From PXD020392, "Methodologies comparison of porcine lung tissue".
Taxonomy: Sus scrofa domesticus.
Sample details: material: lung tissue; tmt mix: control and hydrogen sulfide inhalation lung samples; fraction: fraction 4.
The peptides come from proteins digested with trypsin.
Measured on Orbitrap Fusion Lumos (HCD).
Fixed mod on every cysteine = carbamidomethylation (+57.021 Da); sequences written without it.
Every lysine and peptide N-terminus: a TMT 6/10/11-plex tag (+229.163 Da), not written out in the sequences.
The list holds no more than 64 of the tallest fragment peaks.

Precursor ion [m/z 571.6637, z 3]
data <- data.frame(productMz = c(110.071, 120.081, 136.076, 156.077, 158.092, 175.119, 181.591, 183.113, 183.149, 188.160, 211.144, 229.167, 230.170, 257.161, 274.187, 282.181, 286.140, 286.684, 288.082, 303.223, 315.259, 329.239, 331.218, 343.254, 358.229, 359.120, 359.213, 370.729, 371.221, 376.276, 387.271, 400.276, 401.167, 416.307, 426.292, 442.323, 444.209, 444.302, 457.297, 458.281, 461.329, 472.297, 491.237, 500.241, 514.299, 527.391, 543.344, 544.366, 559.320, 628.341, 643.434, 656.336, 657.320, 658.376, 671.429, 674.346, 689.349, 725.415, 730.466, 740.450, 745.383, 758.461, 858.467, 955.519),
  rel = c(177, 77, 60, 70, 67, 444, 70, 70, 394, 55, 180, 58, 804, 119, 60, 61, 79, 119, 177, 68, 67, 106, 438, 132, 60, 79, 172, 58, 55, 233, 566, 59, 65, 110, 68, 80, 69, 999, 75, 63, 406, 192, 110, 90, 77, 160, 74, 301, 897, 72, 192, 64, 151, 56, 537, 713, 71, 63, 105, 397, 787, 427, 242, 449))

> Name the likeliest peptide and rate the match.
TLQVSPLAN(+0.98)GDLVR, secure, 99%

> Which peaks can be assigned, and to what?
158.092: y(1)-NH3
175.119: y(1)
183.149: internal PL-CO
211.144: internal PL
230.170: intact tag
257.161: y(2)-NH3
274.187: y(2)
282.181: internal PLA
286.140: internal GDL
288.082: internal N(+0.98)GD
303.223: a(1)
331.218: b(1)
359.120: internal AN(+0.98)GD
387.271: y(3)
401.167: internal N(+0.98)GDL
416.307: a(2)
426.292: b(2)-H2O
444.302: b(2)
544.366: a(3)
559.320: y(5)
643.434: a(4)
656.336: y(6)-H2O
657.320: y(6)-NH3
671.429: b(4)
674.346: y(6)
730.466: a(5)
740.450: b(5)-H2O
745.383: y(7)
758.461: b(5)
858.467: y(8)
955.519: y(9)

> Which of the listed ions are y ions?
y1, y2, y3, y5, y6, y7, y8 and y9.

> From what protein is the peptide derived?
Tyrosine-protein phosphatase non-receptor type (PTPN6, A0A4X1UZI4), residues 433 to 446.

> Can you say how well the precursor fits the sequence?
+1.2 ppm, based on a calculated m/z of 571.6630.

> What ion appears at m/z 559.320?
m/z 559.320 is assigned as y(5), that is, the last 5 residues (GDLVR), charge 1+.